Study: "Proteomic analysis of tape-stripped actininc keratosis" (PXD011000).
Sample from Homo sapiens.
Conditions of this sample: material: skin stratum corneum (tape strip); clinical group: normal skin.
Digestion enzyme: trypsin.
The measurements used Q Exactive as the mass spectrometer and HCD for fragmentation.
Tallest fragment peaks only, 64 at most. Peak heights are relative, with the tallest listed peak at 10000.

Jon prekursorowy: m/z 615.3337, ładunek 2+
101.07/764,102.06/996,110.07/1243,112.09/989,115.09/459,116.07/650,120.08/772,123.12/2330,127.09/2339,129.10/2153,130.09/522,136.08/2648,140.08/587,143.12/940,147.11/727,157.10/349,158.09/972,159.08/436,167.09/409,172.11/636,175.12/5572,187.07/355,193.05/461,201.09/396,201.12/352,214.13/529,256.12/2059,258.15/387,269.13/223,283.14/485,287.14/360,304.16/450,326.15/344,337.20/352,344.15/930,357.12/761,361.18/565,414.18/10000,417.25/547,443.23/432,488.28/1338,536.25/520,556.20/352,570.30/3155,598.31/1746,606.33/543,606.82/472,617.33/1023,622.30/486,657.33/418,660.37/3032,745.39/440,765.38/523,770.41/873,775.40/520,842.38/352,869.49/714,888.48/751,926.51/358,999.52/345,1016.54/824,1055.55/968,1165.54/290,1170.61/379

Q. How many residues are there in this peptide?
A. 10 amino acid residues.

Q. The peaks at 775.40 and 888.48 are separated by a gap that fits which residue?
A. Taking the difference yields 113.08, in agreement with leucine or isoleucine (L/I), residue mass 113.08.

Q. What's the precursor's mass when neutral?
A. Neutral mass = 2 × (m/z − 1.00728) = 1228.653 Da.

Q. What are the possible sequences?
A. (+57.02)-RQLDSIVGER (0.85)

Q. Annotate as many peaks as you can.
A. {"101.07": "immonium Q", "102.06": "immonium E", "112.09": "immonium R-NH3", "158.09": "y1-NH3", "175.12": "y1", "214.13": "b1", "287.14": "y2-NH3", "304.16": "y2", "344.15": "y3-NH3", "361.18": "y3", "443.23": "y4-NH3", "570.30": "b4", "606.33": "precursor-H2O²⁺", "606.82": "precursor-NH3²⁺", "657.33": "b5", "660.37": "y6", "770.41": "b6", "775.40": "y7", "869.49": "b7", "888.48": "y8", "926.51": "b8", "999.52": "y9-NH3", "1016.54": "y9", "1055.55": "b9"}

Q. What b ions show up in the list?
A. b1, b4, b5, b6, b7, b8 and b9.

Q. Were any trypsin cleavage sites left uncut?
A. Number missed: 1, directly after R1.

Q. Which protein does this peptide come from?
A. Keratin, type II cytoskeletal 5 (KRT5, P13647), residues 228 to 237; number of other genes with the same peptide: 2.

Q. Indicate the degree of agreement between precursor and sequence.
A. Theory gives m/z 615.3335; the error is then +0.4 ppm.